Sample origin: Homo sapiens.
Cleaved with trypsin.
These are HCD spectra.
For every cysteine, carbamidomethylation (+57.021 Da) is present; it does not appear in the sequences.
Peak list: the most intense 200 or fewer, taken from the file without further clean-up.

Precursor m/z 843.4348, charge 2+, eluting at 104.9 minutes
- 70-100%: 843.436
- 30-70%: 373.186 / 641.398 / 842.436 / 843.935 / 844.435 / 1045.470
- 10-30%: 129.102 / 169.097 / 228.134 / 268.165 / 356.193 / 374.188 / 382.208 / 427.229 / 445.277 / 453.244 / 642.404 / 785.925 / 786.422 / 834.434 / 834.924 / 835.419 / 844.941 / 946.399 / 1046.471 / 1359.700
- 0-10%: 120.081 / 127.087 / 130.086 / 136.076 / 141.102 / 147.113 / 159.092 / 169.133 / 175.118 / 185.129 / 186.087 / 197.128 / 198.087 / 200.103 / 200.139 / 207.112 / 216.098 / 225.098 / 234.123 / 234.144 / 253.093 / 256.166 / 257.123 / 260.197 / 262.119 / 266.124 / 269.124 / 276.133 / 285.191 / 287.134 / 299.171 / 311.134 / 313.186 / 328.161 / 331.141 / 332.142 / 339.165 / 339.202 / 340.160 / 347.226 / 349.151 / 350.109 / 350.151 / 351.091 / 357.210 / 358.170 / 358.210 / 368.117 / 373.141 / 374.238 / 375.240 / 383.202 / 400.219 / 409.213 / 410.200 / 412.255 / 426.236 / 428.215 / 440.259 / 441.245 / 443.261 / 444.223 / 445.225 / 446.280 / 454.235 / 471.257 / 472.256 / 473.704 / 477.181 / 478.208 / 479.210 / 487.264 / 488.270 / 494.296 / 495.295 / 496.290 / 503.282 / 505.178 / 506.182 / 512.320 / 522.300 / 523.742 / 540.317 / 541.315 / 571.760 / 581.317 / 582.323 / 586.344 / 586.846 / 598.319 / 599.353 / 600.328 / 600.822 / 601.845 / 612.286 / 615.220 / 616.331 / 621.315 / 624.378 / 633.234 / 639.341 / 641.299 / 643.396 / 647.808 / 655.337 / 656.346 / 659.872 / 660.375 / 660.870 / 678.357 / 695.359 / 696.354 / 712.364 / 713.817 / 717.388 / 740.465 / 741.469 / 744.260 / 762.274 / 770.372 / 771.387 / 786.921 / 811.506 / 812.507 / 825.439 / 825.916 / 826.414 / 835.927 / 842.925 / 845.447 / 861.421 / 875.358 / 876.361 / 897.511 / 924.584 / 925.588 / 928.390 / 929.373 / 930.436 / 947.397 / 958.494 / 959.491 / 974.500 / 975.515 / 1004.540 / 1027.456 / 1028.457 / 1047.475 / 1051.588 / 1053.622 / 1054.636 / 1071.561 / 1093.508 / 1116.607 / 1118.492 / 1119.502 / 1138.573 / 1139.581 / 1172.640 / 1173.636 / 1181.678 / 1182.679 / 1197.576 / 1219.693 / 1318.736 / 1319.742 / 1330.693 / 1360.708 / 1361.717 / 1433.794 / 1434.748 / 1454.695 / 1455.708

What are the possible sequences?
1. N[Deamidated]HDHQEIAVPVANLK [99%]

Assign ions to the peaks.
843.436 -> p++ | 844.435 -> p++ 2nd isotope | 843.935 -> p++ isotope | 641.398 -> y6+ | 1045.470 -> b9+ | 1046.471 -> b9+ isotope | 835.419 -> p-NH3++ isotope | 946.399 -> b8+ | 382.208 -> int PVAN | 786.422 -> y14++ isotope | 834.434 -> p-H2O++ | 445.277 -> y4+ | 642.404 -> y6+ isotope | 834.924 -> p-NH3++ | 844.941 -> p++ 3rd isotope | 268.165 -> int AVP | 129.102 -> y1-H2O+ | 785.925 -> y14++ | 762.274 -> b6+ | 260.197 -> y2+ | 1028.457 -> b9-NH3+ | 875.358 -> b7+ | 374.238 -> y3+ | 811.506 -> y8+ | 947.397 -> b8+ isotope | 495.295 -> int PVANL | 147.113 -> y1+ | 505.178 -> b4+ | 835.927 -> p-NH3++ 2nd isotope | 253.093 -> b2+ | 299.171 -> int ANL | 624.378 -> y6-NH3+ | 1027.456 -> b9-H2O+ | 659.872 -> y12++ | 660.375 -> y12++ isotope | 368.117 -> b3+ | 357.210 -> y3-NH3+ | 225.098 -> a2+ | 633.234 -> b5+ | 1181.678 -> y11+ | 1182.679 -> y11+ isotope | 1047.475 -> b9+ 2nd isotope | 1053.622 -> y10+ | 924.584 -> y9+ | 571.760 -> b10++ | 473.704 -> b8++ | 740.465 -> y7+ | 130.086 -> y1-NH3+ | 477.181 -> a4+ | 741.469 -> y7+ isotope | 350.109 -> b3-H2O+ | 929.373 -> b8-NH3+ | 744.260 -> b6-H2O+ | 928.390 -> b8-H2O+ | 1319.742 -> y12+ isotope | 770.372 -> b14++ | 786.921 -> y14++ 2nd isotope | 506.182 -> b4+ isotope | 717.388 -> y13++ | 876.361 -> b7+ isotope | 1318.736 -> y12+ | 375.240 -> y3+ isotope | 615.220 -> b5-H2O+ | 1433.794 -> y13+ | 925.588 -> y9+ isotope | 358.210 -> y3-NH3+ isotope | 647.808 -> b12-H2O++ | 351.091 -> b3-NH3+ | 812.507 -> y8+ isotope | 446.280 -> y4+ isotope | 612.286 -> b11-H2O++